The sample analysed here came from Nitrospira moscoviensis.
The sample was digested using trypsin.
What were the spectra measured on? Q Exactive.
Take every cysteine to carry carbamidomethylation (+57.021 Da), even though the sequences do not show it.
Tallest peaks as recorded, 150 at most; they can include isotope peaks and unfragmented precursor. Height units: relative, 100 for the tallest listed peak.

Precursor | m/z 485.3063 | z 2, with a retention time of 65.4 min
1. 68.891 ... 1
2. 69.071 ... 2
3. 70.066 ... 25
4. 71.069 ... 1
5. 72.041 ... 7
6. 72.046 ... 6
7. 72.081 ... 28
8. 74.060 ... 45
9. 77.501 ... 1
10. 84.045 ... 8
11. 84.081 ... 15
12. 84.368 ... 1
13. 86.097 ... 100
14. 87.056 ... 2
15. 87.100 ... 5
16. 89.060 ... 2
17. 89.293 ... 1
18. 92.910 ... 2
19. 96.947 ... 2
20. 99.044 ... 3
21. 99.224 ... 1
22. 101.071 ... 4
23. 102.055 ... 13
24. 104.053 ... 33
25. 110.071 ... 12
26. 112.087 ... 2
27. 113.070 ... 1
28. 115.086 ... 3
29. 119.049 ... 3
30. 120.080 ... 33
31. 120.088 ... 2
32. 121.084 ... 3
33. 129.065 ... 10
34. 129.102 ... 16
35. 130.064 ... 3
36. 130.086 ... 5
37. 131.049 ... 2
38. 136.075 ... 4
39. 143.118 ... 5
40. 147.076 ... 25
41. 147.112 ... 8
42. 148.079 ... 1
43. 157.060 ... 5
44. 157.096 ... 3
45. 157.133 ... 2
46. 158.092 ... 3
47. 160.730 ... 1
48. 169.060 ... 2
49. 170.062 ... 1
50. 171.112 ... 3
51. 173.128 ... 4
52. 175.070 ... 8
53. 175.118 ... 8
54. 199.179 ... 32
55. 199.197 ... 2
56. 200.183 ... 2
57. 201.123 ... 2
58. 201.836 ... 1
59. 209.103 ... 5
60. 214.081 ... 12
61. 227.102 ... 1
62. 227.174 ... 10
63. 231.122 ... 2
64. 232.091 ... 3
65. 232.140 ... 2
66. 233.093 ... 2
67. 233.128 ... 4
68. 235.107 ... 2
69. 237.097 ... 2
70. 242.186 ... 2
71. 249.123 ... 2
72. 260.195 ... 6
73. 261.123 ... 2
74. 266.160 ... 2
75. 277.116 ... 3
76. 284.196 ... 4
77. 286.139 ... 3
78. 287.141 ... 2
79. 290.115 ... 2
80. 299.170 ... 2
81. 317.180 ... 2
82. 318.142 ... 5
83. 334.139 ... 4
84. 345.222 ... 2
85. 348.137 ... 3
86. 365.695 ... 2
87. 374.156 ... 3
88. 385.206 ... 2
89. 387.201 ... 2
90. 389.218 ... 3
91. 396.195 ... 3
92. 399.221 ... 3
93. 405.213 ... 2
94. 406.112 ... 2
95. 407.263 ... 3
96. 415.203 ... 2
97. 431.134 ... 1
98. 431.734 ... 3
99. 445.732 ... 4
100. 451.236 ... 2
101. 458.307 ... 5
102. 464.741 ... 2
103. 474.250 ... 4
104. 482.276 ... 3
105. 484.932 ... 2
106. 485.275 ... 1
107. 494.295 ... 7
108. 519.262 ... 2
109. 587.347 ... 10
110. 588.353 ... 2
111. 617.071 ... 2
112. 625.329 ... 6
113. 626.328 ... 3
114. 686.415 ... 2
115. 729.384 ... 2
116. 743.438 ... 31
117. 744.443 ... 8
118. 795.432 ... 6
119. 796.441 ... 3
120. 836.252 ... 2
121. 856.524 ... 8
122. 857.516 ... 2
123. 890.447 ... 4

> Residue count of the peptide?
9 amino acid residues.

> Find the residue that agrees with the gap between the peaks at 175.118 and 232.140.
The two peaks differ by 57.022; this matches glycine (G), residue mass 57.021.

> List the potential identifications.
ILGVELIGR (secure)

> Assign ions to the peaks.
175.118: y1 | 232.140: y2 | 345.222: y3 | 458.307: y4 | 587.347: y5 | 686.415: y6 | 743.438: y7 | 856.524: y8 | 227.174: b2 | 284.196: b3 | 158.092: y1-NH3 | 494.295: b5-H2O | 199.179: a2 | 286.139: internal GVE | 399.221: internal LGVE | 72.081: imm V | 84.045: imm E-H2O | 86.097: imm L/I | 102.055: imm E | 112.087: imm R-NH3 | 87.100: imm L/I iso1 | 200.183: a2 iso1 | 588.353: y5 iso1 | 744.443: y7 iso1

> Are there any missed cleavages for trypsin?
No, none.

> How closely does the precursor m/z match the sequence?
m/z calculated: 485.3082. Resulting error: -3.9 ppm.

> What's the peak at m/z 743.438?
Identity of m/z 743.438: y7 - the last 7 residues (GVELIGR), charge 1+.